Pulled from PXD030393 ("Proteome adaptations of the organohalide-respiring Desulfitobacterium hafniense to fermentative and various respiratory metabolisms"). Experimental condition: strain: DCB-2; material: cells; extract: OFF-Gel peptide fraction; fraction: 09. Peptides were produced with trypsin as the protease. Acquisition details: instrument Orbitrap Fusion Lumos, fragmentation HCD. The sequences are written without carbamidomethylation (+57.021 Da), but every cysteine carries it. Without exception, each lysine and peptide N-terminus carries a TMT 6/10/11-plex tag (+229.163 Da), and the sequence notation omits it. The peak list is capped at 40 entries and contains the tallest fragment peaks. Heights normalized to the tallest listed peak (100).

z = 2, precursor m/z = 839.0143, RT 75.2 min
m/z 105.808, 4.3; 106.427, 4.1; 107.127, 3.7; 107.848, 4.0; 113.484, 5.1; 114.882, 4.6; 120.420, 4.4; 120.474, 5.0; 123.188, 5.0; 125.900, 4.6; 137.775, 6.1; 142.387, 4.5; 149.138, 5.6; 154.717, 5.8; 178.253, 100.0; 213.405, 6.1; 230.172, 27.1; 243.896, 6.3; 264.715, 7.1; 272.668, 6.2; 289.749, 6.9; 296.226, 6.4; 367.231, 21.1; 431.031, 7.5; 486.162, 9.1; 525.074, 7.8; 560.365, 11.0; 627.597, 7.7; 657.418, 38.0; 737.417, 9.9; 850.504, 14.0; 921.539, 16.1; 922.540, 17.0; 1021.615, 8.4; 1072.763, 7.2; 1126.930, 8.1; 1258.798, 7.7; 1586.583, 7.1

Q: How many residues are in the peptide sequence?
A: Residues: 11.

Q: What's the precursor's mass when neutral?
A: 1676.014 Da; that is (m/z − 1.00728) times 2.

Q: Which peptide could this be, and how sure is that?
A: HLQELAVPPSK, probability 99%

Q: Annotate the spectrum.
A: intact tag = 230.172 | b1 = 367.231 | y3 = 560.365 | y4 = 657.418 | b4 = 737.417 | b5 = 850.504 | b6 = 921.539 | b6 13C = 922.540

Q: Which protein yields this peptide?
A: non-specific serine/threonine protein kinase (Dhaf_3844, B8FS72), residues 220 to 230.

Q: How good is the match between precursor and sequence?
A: Calc. m/z 839.0086, error +6.8 ppm.